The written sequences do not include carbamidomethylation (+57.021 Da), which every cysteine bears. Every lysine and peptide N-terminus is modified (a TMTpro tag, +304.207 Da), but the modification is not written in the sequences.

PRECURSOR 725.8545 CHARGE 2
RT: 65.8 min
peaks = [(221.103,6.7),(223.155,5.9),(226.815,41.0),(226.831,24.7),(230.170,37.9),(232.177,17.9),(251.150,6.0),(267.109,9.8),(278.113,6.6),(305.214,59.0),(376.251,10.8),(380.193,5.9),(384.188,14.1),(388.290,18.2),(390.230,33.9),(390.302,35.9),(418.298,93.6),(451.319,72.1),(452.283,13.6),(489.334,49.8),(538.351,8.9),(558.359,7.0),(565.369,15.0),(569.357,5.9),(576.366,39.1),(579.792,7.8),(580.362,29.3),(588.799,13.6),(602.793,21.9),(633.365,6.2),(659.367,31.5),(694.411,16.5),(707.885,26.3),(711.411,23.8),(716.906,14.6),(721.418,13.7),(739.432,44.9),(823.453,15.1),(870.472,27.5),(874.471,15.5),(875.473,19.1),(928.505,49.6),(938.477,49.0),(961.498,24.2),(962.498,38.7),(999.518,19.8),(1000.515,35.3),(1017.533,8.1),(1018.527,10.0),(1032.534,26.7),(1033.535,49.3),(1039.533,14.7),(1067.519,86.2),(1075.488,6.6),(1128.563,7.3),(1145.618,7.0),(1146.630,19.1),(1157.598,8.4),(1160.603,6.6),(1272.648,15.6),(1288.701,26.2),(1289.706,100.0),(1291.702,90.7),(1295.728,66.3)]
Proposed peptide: FLEEDEHLD
Reliability: 90%
PTMs: only the fixed ones; Formula: C58[13C]7H96N12[15N]2O23; Calculated mass: 1449.6948 Da; Precursor error: -0.3 ppm; Intensity explained: 18%; Protein match: Pseudouridylate synthase (rsuA2, Q6MLP0); Residues: 237-245; Taxon: Bdellovibrio bacteriovorus; Precursor neutral mass: 1449.694 Da; Residues whose order the peaks leave open: L8-D9
Peak labels:
- y3, 384.188
- b1, 452.283
- b2, 565.369
- b3, 694.411
- b4, 823.453
- b5, 938.477
- b6, 1067.519
- b7²⁺, 602.793
- a6, 1039.533
- tag ion, 305.214
Apparently also in the isolation window: LASYMEK (2+, m/z 725.42): y1 451.319, b2 489.334, b3 576.366, y2 580.362, b4 739.432, b5 870.472, y4 874.471, y5 961.498, b6 999.518, y6 1032.534

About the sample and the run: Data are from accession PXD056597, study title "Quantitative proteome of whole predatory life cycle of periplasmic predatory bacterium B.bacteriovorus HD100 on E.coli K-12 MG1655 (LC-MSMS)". The sample originates from Bdellovibrio bacteriovorus HD100. The digesting enzyme was trypsin. Source instrument: Orbitrap Fusion Lumos.